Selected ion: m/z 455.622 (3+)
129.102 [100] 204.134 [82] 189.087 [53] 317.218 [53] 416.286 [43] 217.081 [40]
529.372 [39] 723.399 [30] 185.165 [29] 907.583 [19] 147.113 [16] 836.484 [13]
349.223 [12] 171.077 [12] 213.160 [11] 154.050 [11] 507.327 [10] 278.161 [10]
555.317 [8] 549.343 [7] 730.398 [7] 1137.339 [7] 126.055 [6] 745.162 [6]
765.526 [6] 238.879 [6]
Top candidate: SEIKPPAIIVIGK
Reliability: 99%
Other contenders: nothing close
Modified residues: none; Formula: C64H113N15O17; Share of listed intensity explained: 86%; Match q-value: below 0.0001; Protein's organism: Nitrososphaera viennensis; Measured neutral mass: 1363.844 Da; Order taken from the database: S1-E2, I3-K4, P6-A7
Matched peaks: 129.102 = y1-H2O; 147.113 = y1; 185.165 = int(IV-CO); 189.087 = a2; 204.134 = y2; 213.160 = int(IV); 217.081 = b2; 278.161 = b5 2+; 317.218 = y3; 416.286 = y4; 529.372 = y5; 555.317 = b5; 723.399 = b7; 836.484 = b8; 907.583 = y9

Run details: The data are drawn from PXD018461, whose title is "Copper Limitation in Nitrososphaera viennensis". Sample origin: Nitrososphaera viennensis EN76. Sample conditions: strain: EN76; material: cells; treatment: copper limitation (TETA chelator); time: 13 days; extract: TRIzol protein extract. The proteins underwent trypsin digestion. Acquisition was done on Q Exactive Plus. Note that fragments of known charge are reported as if singly charged.